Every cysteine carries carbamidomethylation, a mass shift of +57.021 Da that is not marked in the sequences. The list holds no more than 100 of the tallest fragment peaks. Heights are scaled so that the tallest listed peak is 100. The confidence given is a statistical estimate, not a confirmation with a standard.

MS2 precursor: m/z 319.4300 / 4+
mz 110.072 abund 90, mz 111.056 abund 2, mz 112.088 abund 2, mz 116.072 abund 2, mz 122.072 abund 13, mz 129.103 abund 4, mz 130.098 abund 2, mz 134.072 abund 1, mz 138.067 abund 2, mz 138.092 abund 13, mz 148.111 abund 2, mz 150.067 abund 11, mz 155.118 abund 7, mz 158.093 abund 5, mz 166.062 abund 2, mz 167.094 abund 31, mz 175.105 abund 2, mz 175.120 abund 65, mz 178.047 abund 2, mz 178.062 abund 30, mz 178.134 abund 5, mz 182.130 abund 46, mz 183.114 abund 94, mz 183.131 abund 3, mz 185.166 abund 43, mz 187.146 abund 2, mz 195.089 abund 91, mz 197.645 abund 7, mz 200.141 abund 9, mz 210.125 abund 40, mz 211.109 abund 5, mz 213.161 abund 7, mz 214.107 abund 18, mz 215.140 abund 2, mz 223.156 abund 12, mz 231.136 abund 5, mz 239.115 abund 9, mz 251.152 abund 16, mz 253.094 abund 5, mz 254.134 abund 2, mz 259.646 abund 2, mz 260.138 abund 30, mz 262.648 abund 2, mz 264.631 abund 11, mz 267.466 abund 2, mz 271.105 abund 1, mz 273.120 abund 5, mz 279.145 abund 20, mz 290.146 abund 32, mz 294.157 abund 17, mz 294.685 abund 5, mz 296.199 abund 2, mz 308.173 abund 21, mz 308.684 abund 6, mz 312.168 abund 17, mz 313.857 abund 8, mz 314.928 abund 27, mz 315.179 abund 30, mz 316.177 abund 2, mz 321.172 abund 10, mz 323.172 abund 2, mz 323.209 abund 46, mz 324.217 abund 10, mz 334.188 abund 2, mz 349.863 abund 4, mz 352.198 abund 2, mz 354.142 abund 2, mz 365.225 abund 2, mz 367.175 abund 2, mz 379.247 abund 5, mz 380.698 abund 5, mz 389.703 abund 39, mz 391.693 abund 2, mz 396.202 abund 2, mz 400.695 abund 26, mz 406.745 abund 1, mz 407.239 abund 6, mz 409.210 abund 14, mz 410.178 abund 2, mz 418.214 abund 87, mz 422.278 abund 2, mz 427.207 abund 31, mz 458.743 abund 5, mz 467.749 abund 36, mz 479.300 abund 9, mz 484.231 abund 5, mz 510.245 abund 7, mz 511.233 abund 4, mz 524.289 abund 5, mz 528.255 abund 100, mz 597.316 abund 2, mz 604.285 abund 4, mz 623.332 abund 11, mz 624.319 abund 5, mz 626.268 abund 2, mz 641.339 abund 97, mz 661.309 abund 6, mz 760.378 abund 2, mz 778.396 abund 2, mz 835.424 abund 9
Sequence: QVLVGHLTHDR [high]
PTMs: none
Formula: C55H91N19O16
Cleavages seen: 9 of 10
Order not shown by the fragments: Q1-V2
Assignments:
y(1): 175.120
y(2): 290.146
y(3): 427.207
y(3)^2: 214.107
y(4): 528.255
y(4)^2: 264.631
y(5): 641.339
y(5)^2: 321.172
y(6): 778.396
y(6)^2: 389.703
y(6)^3: 260.138
y(7): 835.424
y(7)^2: 418.214
y(7)^3: 279.145
y(8)^2: 467.749
y(8)^3: 312.168
y(9)^2: 524.289
y(9)^3: 349.863
y(9)^4: 262.648
y(1)-NH3: 158.093
y(2)-NH3: 273.120
y(3)-NH3: 410.178
y(4)-H2O: 510.245
y(4)-NH3: 511.233
y(5)-H2O: 623.332
y(6)-H2O^2: 380.698
y(7)-H2O^2: 409.210
y(8)-H2O^2: 458.743
b(2)-H2O: 210.125
b(2)-NH3: 211.109
b(3)-H2O: 323.209
b(4)-H2O: 422.278
b(5)-H2O: 479.300
b(6)-H2O^2: 308.684
b(7)-H2O^2: 365.225
a(2): 200.141
prec-H2O^4: 314.928
int(GH-CO): 167.094
int(VL-CO): 185.166
int(LT-CO): 187.146
int(GH): 195.089
int(VL): 213.161
int(LT): 215.140
int(HL-CO): 223.156
int(TH): 239.115
int(HL): 251.152
int(HD): 253.094
int(VGH): 294.157
int(GHL): 308.173
int(HLT-H2O): 334.188
int(HLT): 352.198
int(THD): 354.142
int(LVGH): 407.239
imm. H: 110.072
imm. R-NH3: 112.088
prec-H2O^4 13C: 315.179

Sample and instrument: Organism(s): Homo sapiens. Digested with trypsin. Fragmentation mode: HCD.